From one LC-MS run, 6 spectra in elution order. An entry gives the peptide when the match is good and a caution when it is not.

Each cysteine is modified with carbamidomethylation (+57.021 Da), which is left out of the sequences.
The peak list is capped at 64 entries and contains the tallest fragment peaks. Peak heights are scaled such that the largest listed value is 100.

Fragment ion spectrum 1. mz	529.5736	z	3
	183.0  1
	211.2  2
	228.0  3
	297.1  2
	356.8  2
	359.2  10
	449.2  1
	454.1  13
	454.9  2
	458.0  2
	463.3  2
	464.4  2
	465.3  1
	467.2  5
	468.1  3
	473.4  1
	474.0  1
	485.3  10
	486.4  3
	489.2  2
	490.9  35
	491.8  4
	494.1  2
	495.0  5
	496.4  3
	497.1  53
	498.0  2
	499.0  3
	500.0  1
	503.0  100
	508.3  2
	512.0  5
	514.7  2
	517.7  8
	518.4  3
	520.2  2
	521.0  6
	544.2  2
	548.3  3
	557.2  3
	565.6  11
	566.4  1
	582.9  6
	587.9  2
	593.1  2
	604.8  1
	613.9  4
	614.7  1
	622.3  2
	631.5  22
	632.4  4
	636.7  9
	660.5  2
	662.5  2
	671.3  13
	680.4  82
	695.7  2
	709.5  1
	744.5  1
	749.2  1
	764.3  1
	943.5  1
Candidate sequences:
1) VKSST[Phospho]PPRQS[Phospho]PSR	90%
Modifications: phosphorylation on T5 and phosphorylation on S10 | Theoretical neutral mass: 1585.7015 Da | Precursor error: -1.6 ppm | Intensity explained: 69% | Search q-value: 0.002 | Neutral mass: 1585.699 Da | Stretches of unproven order: V1-K2, P6-R8, Q9-S10, P11-R13
Peaks accounted for: 228.0: b2 | 359.2: y3 | 454.1: y7++ or y11+++ | 467.2: b8++ | 485.3: b5-H3PO4 | 486.4: b5-H3PO4 isotope | 497.1: parent-H3PO4+++ | 503.0: y8++ | 565.6: b10-H3PO4++ | 593.1: y9++ | 631.5: y11-H3PO4++ | 636.7: y10++ | 671.3: y11-H2O++ | 680.4: y11++ or b6

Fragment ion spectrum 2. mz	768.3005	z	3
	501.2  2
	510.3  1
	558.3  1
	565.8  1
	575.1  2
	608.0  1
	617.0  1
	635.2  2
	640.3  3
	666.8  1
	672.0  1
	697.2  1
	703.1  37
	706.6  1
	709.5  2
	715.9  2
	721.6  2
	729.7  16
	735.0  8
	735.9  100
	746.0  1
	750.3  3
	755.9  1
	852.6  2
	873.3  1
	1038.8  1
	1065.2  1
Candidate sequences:
1) ARIYS[Phospho]SDSDEGS[Phospho]EEDKAQR	35%
2) ARIYSS[Phospho]DSDEGS[Phospho]EEDKAQR	15%
3) ARIY[Phospho]SSDSDEGS[Phospho]EEDKAQR	15%
4) ARIYS[Phospho]SDS[Phospho]DEGSEEDKAQR	10%
Neutral mass: 2301.880 Da
Peaks accounted for under the best match: 735.9: parent-H3PO4+++

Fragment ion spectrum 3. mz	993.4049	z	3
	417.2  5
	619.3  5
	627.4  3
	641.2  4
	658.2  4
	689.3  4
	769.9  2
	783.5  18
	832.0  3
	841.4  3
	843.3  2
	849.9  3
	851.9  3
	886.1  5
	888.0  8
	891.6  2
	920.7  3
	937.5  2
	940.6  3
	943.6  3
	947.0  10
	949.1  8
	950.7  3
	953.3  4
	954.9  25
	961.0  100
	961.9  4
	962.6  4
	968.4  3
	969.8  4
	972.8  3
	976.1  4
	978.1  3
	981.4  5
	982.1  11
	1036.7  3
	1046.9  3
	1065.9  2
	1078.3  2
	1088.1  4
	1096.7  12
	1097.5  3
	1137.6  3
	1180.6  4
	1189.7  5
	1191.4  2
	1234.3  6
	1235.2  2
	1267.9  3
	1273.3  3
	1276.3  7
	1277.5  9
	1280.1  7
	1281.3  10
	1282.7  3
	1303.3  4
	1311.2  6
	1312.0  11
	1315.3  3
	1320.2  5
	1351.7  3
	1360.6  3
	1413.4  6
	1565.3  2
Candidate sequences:
1) MKSSS[Phospho]SVTTSEAHPSTPCSSDDSDLER	35%
2) MKSS[Phospho]SSVTTSEAHPSTPCSSDDSDLER	25%
3) MKS[Phospho]SSSVTTSEAHPSTPCSSDDSDLER	20%
4) MKSSSS[Phospho]VTTSEAHPSTPCSSDDSDLER	10%
Neutral mass: 2977.193 Da
Peaks accounted for under the best match: 619.3: y5 | 658.2: b13-H3PO4++ | 689.3: b7-H3PO4 | 783.5: y14++ | 851.9: y15++ | 961.0: parent-H3PO4+++ | 972.8: b19-H3PO4++ | 1096.7: y20++ | 1276.3: b12 | 1281.3: b24++ | 1311.2: y25-H3PO4++ | 1413.4: b13

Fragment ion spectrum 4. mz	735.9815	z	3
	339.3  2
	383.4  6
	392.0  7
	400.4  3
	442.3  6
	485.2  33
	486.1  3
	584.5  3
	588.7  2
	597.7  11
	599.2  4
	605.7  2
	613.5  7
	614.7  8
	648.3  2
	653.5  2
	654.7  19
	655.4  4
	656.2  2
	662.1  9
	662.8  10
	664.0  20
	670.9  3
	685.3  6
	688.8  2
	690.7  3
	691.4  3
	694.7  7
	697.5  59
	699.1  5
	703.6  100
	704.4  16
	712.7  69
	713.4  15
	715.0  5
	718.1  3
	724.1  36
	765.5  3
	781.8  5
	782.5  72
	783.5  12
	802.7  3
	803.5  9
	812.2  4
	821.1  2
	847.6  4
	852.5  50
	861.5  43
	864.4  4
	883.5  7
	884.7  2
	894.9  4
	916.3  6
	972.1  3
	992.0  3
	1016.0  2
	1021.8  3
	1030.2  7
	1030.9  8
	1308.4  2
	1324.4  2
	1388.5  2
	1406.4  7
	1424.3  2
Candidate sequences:
1) KRDS[Phospho]ES[Phospho]ESDETPTVPQLK	85%
2) KRDS[Phospho]ESES[Phospho]DETPTVPQLK	5%
Modifications: phosphorylation on S4 and phosphorylation on S6 | Theoretical neutral mass: 2204.9240 Da | Precursor error: -0.6 ppm | Intensity explained: 61% | Neutral mass: 2204.923 Da | Stretches of unproven order: K1-D3, S4-D9, P15-K18
Peaks accounted for under the best match: 400.4: b3 | 485.2: y4 | 486.1: y4 isotope | 584.5: y5 | 597.7: b9++ | 613.5: b10-H3PO4++ | 654.7: b17-H3PO4+++ | 662.1: b10++ | 664.0: b11-H3PO4++ or y12-NH3++ | 685.3: y6 | 703.6: parent-H3PO4+++ | 712.7: b11++ | 782.5: y7 | 783.5: y7 isotope | 852.5: b14-H2O++ | 861.5: b14++ | 883.5: y8 | 1406.4: b11-H2O

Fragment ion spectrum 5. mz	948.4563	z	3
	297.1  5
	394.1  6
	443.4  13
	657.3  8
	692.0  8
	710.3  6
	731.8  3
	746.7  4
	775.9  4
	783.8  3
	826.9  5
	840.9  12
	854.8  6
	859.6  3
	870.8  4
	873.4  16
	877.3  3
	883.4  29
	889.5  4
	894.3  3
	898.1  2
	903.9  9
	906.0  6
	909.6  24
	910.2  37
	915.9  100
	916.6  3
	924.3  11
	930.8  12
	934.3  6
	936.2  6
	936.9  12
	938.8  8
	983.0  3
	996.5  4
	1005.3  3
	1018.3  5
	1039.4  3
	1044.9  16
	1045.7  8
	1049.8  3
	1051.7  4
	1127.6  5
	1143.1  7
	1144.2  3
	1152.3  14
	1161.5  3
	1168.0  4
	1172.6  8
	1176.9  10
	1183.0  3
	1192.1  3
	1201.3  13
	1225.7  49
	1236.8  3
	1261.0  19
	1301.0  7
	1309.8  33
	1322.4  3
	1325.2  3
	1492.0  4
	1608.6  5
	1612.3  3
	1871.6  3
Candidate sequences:
1) KPPAPPS[Phospho]PVQSQSPSTNWS[Phospho]PAVPAKK	80%
2) KPPAPPS[Phospho]PVQSQS[Phospho]PSTNWSPAVPAKK	5%
Neutral mass: 2842.347 Da
Peaks accounted for under the best match: 394.1: b4 | 443.4: y4 | 657.3: b7-H3PO4 | 710.3: y7 | 731.8: y13++ | 840.9: y24-H3PO4+++ | 873.4: y25-H3PO4+++ or y24+++ | 898.1: y17-H3PO4++ | 906.0: y25+++ | 915.9: parent-H3PO4+++ | 1018.3: b19-H3PO4++ | 1044.9: y19++ | 1152.3: b22-H3PO4++ | 1168.0: y21-H2O++ | 1176.9: y21++ or y22-H3PO4++ | 1192.1: b22-H2O++ | 1201.3: b22++ | 1225.7: y22++ | 1261.0: y23++ | 1309.8: y24++

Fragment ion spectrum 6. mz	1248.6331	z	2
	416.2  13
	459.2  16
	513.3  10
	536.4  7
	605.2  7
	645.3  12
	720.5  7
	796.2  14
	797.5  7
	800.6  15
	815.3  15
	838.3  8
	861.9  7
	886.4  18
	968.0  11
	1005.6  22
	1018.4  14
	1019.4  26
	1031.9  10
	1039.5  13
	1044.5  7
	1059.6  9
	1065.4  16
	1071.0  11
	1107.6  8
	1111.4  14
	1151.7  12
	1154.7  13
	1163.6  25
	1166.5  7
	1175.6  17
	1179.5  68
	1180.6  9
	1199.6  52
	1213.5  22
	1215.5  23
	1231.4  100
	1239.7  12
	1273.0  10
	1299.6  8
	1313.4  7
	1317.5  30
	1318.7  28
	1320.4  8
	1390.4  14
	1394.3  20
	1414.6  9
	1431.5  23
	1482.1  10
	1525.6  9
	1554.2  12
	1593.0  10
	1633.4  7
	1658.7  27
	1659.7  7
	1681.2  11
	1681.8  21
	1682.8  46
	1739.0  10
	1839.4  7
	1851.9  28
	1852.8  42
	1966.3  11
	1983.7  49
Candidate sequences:
1) GIWRPPMINNPNYQGLWSPQK	99%
Modifications: none | Theoretical neutral mass: 2495.2532 Da | Precursor error: -0.6 ppm | Intensity explained: 45% | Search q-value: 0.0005 | Neutral mass: 2495.252 Da | Stretches of unproven order: G1-I2, W3-R4, P5-M7, I8-N9, P11-N12, Y13-Q14, G15-L16, S18-P19
Peaks accounted for: 459.2: y4 | 513.3: b4 | 645.3: y5 | 797.5: y7-H2O | 815.3: y7 | 838.3: b7 | 886.4: y15-H2O++ | 1019.4: b17++ | 1065.4: b9 | 1111.4: b19++ | 1154.7: y19-H2O++ | 1163.6: y19++ | 1166.5: b20-H2O++ | 1175.6: b20++ | 1179.5: b10 | 1180.6: b10 isotope | 1239.7: parent-H2O++ | 1299.6: y11-H2O | 1317.5: y11 | 1390.4: b12 | 1414.6: y12-NH3 | 1431.5: y12 | 1525.6: a13 | 1658.7: y14 | 1659.7: y14 isotope | 1681.8: b14 | 1851.9: b16 | 1983.7: y17

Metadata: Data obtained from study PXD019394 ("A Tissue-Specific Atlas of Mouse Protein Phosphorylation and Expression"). Material from Mus musculus was analysed. Experimental condition: run type: fraction series; material: testis; extract: phosphopeptides, SCX-IMAC enrichment; fraction: 11. The peptides result from digestion with trypsin. Run on LTQ Orbitrap, fragmented with CID. Fragment m/z values are accurate only to about 0.5.